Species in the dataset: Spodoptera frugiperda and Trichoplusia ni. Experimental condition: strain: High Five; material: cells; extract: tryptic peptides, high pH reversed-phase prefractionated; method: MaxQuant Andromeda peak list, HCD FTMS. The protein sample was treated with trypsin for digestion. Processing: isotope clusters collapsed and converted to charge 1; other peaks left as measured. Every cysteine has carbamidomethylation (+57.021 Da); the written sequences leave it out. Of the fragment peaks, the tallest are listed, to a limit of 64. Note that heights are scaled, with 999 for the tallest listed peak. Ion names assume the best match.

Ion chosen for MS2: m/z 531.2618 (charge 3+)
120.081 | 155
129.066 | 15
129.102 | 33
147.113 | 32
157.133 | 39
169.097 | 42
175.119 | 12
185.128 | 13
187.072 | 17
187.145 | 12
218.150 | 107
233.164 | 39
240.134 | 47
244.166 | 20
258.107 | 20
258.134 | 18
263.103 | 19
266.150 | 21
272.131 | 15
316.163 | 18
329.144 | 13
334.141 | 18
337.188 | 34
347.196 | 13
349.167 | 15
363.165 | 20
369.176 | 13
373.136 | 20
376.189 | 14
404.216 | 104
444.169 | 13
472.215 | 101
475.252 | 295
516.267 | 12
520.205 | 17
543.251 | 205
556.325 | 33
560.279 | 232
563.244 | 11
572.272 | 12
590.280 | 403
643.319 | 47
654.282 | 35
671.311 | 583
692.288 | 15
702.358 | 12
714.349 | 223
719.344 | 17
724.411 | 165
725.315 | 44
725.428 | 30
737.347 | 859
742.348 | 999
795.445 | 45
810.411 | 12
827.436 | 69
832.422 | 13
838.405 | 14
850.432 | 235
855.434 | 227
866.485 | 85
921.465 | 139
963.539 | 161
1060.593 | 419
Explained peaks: imm(F) = 120.08 | internal AG = 129.07 | y1-H2O = 129.10 | y1 = 147.11 | internal AL-CO = 157.13 | internal AL = 185.13 | internal DA = 187.07 | y2 = 218.15 | internal AGE = 258.11 | internal FD = 263.10 | b5++ = 272.13 | internal AGEA = 329.14 | internal FDA = 334.14 | y3 = 347.20 | b7-NH3++ = 363.17 | y7++ = 369.18 | internal DAGE = 373.14 | internal LFD = 376.19 | y4 = 404.22 | b4 = 472.22 | y5 = 475.25 | y10-H2O++ = 516.27 | b5 = 543.25 | y6-H2O = 572.27 | y6 = 590.28 | a6 = 643.32 | b6-NH3 = 654.28 | b6 = 671.31 | a7 = 714.35 | y7-H2O = 719.34 | y7 = 737.35 | b7 = 742.35 | a8 = 827.44 | y8-H2O = 832.42 | b8-NH3 = 838.41 | y8 = 850.43 | b8 = 855.43 | y9 = 921.47
Peptide: AREDAQALFDAGEAK (prob. 99%)
Elemental formula: C67H106N20O25
Precursor mass error: -0.1 ppm
Backbone bonds with an ion: 11 of 14
Source protein: Annexin (LOC113501989, A0A7E5WFF1)
Residues: 176-190
Taxon: Trichoplusia ni